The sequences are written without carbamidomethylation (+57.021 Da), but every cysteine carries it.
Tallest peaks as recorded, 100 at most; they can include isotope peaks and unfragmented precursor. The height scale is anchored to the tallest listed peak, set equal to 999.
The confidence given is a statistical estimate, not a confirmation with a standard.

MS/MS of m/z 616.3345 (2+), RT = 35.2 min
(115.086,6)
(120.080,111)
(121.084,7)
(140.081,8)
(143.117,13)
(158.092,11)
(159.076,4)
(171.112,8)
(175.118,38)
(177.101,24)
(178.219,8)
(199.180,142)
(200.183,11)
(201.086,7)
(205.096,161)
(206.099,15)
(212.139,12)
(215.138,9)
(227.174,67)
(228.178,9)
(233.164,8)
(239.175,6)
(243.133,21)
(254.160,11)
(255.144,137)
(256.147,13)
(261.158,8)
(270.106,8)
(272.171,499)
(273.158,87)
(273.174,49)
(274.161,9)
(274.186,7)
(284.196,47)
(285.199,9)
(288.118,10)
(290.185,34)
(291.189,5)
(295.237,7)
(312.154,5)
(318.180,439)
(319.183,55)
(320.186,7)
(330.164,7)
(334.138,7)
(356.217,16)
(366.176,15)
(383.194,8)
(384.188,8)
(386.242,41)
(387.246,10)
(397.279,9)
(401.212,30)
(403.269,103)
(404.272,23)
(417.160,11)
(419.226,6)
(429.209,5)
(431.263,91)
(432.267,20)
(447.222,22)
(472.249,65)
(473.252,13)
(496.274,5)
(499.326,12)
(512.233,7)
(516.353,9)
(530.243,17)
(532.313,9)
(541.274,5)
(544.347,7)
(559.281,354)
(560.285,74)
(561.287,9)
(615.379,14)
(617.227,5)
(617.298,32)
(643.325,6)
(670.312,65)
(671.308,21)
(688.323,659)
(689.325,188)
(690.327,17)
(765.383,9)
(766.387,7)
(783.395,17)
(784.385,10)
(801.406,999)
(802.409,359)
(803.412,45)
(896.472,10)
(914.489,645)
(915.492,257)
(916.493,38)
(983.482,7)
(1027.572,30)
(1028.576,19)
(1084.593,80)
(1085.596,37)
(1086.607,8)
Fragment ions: y1 +R = 175.118, y2 +P = 272.171, y3 +E = 401.212, y4 +A = 472.249, y5 +S = 559.281, y6 +E = 688.323, y7 +I = 801.406, y8 +I = 914.489, y9 +I = 1027.572, y10 +G = 1084.593, b2 +FG = 205.096, b3 +I = 318.180, b4 +I = 431.263, b5 +I = 544.347, y1-NH3 = 158.092, y2-H2O = 254.160, y2-NH3 = 255.144, y3-NH3 = 384.188, y5-H2O = 541.274, y6-H2O = 670.312, y7-H2O = 783.395, y7-NH3 = 784.385, y8-H2O = 896.472, a2 = 177.101, a3 = 290.185, a4 = 403.269, a5 = 516.353, int. GI-CO = 143.117, int. SA = 159.076, int. GI = 171.112, int. II-CO = 199.180, int. AE = 201.086, int. IE-CO = 215.138, int. II = 227.174, int. IE = 243.133, int. ESA-H2O = 270.106, int. GII = 284.196, int. ESA = 288.118, int. IES-H2O = 312.154, int. IES = 330.164, int. IIE = 356.217, int. GIII = 397.279, int. ESAE = 417.160, imm. F = 120.080, imm. F+i = 121.084, int. II-CO+i = 200.183, b2+i = 206.099, int. II+i = 228.178, y2-NH3+i = 256.147, y2+i = 273.174, int. GII+i = 285.199, a3+i = 291.189, b3+i = 319.183, b3+2i = 320.186, a4+i = 404.272, b4+i = 432.267, y4+i = 473.252, y5+i = 560.285, y5+2i = 561.287, y6+i = 689.325, y6+2i = 690.327, y7+i = 802.409, y7+2i = 803.412, y8+i = 915.492, y8+2i = 916.493, y9+i = 1028.576, y10+i = 1085.596, y10+2i = 1086.607
Proposed peptide: FGIIIESAEPR (99%)
PTMs: none; Chemical formula: C56H90N14O17; Calculated monoisotopic mass: 1230.6608 Da; Precursor mass error: -5.2 ppm; Share of listed intensity explained: 94%; Bonds covered: 10 of 10; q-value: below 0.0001

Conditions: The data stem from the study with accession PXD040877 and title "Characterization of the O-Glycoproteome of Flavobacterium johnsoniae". Species: Flavobacterium johnsoniae UW101. Sample details: strain: UW101; material: soluble fraction; extract: SDS-PAGE gel bands, trypsin digest. The proteins had been digested by trypsin. Instrument: Orbitrap Fusion Lumos.